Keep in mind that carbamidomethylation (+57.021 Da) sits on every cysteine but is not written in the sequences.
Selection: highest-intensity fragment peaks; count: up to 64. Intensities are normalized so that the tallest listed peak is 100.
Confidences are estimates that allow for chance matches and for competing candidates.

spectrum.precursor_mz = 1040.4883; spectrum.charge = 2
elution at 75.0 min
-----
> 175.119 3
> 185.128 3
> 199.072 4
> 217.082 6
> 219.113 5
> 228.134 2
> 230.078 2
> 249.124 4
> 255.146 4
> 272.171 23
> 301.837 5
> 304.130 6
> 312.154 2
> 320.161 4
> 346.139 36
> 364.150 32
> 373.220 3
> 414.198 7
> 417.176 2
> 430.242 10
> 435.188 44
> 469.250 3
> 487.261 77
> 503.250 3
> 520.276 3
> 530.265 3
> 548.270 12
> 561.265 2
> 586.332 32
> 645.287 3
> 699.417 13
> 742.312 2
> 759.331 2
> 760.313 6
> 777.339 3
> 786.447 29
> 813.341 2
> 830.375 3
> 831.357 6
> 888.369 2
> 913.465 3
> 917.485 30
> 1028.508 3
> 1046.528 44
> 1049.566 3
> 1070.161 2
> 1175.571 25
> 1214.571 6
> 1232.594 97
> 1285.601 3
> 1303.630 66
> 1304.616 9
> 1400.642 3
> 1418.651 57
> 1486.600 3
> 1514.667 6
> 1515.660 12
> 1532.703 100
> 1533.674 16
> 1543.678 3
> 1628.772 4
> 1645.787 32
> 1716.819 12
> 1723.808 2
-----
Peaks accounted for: {"1532.703": "y15", "1232.594": "y12", "487.261": "y5", "1303.630": "y13", "1418.651": "y14", "435.188": "b4", "1046.528": "y10", "346.139": "b3-H2O", "586.332": "y6", "1645.787": "y16", "364.150": "b3", "917.485": "y9", "786.447": "y8", "1175.571": "y11", "272.171": "y2", "699.417": "y7", "1515.660": "y15-NH3", "1716.819": "y17", "548.270": "b5", "430.242": "y4", "414.198": "int. ALND", "1214.571": "y12-H2O", "760.313": "b7-NH3", "217.082": "b2", "831.357": "b8-NH3", "219.113": "int. FA", "255.146": "y2-NH3", "1628.772": "y16-NH3", "320.161": "int. TFA", "199.072": "b2-H2O", "249.124": "int. TF", "1400.642": "y14-H2O", "530.265": "b5-H2O", "1028.508": "y10-H2O", "175.119": "y1", "373.220": "y3", "777.339": "b7", "520.276": "a5", "830.375": "b8-H2O", "645.287": "b6-NH3", "185.128": "int. AL", "469.250": "y5-H2O", "417.176": "b4-H2O", "228.134": "int. LN", "888.369": "b9-NH3", "759.331": "b7-H2O", "230.078": "int. ND"}
Peptide call: DTFALNDAGEEMSLVGGTPR [99%]
Modified residues: none
Formula: C87H138N24O33S
Share of listed intensity explained: 93%
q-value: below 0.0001
Species: Sordaria macrospora
Observed mass: 2078.962 Da
Order taken from the database: D1-T2

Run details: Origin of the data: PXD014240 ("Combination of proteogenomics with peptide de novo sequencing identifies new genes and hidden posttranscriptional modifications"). Sample organism: Sordaria macrospora. Sample conditions: strain: R19027 (wild type); genotype: wild type; genome: PRJNA391581; material: mycelium; time: 7 days; medium: BMM liquid medium; method: trypsin digestion, pH 8. Enzymatic digestion was performed using trypsin.